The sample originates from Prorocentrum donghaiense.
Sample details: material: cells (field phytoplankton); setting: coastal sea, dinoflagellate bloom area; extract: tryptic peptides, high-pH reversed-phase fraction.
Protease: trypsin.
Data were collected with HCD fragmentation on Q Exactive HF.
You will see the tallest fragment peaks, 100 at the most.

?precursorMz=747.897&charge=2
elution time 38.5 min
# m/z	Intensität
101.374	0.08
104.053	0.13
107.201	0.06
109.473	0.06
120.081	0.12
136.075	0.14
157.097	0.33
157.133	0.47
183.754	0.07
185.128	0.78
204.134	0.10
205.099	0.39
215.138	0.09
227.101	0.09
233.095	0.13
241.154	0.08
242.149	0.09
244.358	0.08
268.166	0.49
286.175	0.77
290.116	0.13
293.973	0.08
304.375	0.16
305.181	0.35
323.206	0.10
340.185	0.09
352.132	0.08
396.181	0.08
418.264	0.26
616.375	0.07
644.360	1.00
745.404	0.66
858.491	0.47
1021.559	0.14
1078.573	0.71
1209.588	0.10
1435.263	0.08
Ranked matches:
* LATMGYITPEITGK, weak, 60%
* LATMGYITPELTGK, weak, 40%
These differ only by I and L, which have the same mass.
Ion assignments for the leading candidate:
104.053,Imm-M
136.075,Imm-Y
157.133,a2
185.128,b2
204.134,y2
205.099,int(TM-28)
215.138,int(IT)
227.101,int(PE)
233.095,int(TM)
268.166,b3-18
286.175,b3
290.116,int(TMG)
305.181,y3
340.185,int(PEI)
352.132,int(MGY)
418.264,y4
644.360,y6
745.404,y7
858.491,y8
1021.559,y9
1078.573,y10